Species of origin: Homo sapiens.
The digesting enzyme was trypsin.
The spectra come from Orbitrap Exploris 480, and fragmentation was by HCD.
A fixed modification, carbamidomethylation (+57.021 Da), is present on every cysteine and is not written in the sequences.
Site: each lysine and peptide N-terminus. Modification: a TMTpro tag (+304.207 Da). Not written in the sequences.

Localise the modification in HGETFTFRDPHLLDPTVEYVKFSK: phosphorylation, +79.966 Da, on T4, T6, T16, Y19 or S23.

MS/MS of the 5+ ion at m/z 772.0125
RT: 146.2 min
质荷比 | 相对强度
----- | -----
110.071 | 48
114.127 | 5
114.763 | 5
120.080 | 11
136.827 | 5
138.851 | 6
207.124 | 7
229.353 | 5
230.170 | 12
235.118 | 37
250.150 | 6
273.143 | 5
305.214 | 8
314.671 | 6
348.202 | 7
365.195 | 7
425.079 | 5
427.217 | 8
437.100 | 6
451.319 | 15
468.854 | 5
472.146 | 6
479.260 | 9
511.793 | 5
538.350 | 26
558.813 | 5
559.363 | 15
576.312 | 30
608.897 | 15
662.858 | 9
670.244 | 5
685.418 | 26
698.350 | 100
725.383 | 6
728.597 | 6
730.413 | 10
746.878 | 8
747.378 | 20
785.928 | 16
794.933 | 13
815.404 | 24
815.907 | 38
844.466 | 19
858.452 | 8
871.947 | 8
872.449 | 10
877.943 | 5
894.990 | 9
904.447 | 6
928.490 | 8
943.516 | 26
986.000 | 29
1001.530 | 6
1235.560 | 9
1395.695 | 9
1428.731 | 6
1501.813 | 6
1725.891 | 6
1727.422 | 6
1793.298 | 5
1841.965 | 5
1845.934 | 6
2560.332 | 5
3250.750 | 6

Fits Y19, not T16: y6^2+ at 730.413, y7^2+ at 794.933 and y8^2+ at 844.466. When tested against y2 at 538.350, y4^2+ at 559.363 and y3 at 685.418, the placement at Y19 holds and the placement at S23 does not. The signal assigned to b9^2+ at 698.350, y10^2+ at 943.516 and b14^2+ at 986.000 is compatible with Y19 and not with T6. The modification sits at Y19, so the peptide is HGETFTFRDPHLLDPTVEY(ph)VKFSK.

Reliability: almost certain, 99%
Peak labels:
Imm-H: 110.071
Imm-F: 120.080
int(PH-CO): 207.124
int(PH): 235.118
b2^2+: 250.150
intact tag: 305.214
b3^2+: 314.671
int(PHL): 348.202
b4^2+: 365.195
int(LDPT): 427.217
y1: 451.319
int(VEY(ph)): 472.146
int(HLLD): 479.260
y2: 538.350
y4^2+: 559.363
int(PHLLD): 576.312
y5^2+: 608.897
int(PTVEY(ph)): 670.244
y3: 685.418
b9^2+: 698.350
y6^2+: 730.413
b10^2+: 746.878
y7-H2O^2+: 785.928
y7^2+: 794.933
b11^2+: 815.404
b11^2+ 13C: 815.907
y8^2+: 844.466
b12^2+: 871.947
b12^2+ 13C: 872.449
y9^2+: 894.990
int(EY(ph)VK): 904.447
b13^2+: 928.490
y10^2+: 943.516
b14^2+: 986.000
b9: 1395.695